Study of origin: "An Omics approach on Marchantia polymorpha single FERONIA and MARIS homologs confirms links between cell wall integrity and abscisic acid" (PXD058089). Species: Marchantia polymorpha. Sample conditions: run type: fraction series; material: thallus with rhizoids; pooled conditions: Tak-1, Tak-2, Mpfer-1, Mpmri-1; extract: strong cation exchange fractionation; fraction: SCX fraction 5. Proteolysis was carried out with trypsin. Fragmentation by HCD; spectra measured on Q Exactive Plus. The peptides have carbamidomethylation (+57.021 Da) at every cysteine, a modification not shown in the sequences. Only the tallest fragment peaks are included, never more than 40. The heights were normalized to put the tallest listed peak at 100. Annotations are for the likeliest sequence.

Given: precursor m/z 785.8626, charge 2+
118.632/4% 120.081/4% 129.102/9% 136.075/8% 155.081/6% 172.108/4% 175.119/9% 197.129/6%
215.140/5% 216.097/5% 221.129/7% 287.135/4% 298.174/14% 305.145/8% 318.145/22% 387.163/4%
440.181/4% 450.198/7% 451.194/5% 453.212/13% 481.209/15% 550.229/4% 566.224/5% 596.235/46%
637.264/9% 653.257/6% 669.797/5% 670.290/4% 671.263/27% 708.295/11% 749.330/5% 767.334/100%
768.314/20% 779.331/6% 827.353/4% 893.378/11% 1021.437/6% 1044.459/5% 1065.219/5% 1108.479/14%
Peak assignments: y1 +R at 175.119, y3 +M(ox)E at 451.194, y4 +D at 566.224, y5 +A at 637.264, y6 +A at 708.295, y7 +A at 779.331, y8 +N at 893.378, y9 +Q at 1021.437, y10 +S at 1108.479, b2 +LT at 215.140, y2-NH3 at 287.135, y12-H2O++ at 669.797, y12-NH3++ at 670.290, b2-H2O at 197.129, b3-H2O at 298.174, F immonium at 120.081
Assignment: LTTFSQNAAADM(ox)ER
Estimated confidence: 0.99
Mods: oxidation on M12 | Formula: C64H103N19O25S | Matched intensity: 26% | Order taken from the database: L1-T2, T3-F4, M12-E13